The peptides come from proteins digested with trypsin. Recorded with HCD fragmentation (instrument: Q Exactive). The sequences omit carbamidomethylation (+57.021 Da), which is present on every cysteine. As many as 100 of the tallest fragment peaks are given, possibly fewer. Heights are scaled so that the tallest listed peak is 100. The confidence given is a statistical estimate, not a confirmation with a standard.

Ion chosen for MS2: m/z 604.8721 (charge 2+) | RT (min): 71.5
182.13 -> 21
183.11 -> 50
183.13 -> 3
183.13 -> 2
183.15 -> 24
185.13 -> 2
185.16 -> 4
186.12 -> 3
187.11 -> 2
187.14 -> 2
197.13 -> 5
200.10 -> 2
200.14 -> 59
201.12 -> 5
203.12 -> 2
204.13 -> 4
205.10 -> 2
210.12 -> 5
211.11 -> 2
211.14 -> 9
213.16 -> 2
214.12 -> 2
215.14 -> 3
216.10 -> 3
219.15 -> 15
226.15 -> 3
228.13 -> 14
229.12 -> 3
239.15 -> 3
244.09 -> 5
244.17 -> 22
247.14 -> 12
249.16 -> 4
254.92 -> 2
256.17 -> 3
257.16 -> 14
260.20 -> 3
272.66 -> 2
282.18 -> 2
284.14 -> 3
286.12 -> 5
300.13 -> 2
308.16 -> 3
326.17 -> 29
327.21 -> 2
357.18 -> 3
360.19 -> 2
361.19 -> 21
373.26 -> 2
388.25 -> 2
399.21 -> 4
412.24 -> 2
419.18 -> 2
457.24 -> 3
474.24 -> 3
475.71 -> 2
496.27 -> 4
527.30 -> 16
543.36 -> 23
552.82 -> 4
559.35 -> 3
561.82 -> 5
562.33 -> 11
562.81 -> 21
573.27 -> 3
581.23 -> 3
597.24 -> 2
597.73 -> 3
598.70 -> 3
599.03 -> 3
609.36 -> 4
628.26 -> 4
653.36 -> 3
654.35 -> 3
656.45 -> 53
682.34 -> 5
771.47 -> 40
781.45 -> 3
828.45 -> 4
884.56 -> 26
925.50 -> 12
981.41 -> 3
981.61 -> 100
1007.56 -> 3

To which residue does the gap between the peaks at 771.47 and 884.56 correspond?
Observed difference: 113.09. Matching residue: leucine or isoleucine (L/I). Residue mass: 113.08.

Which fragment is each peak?
373.26 -> y3, 543.36 -> y5, 656.45 -> y6, 771.47 -> y7, 884.56 -> y8, 981.61 -> y9, 228.13 -> b2, 257.16 -> y2-NH3, 210.12 -> b2-H2O, 211.11 -> b2-NH3, 308.16 -> b3-NH3, 200.14 -> a2, 183.15 -> PL-CO internal, 185.16 -> LV-CO internal, 197.13 -> VP internal, 201.12 -> LD-CO internal, 211.14 -> PL internal, 213.16 -> LV internal, 229.12 -> LD internal, 326.17 -> PLD internal, 496.27 -> PLDLG internal, 609.36 -> PLDLGL internal

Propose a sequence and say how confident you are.
1) QVPLDLGLVVR: secure

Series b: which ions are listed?
b2.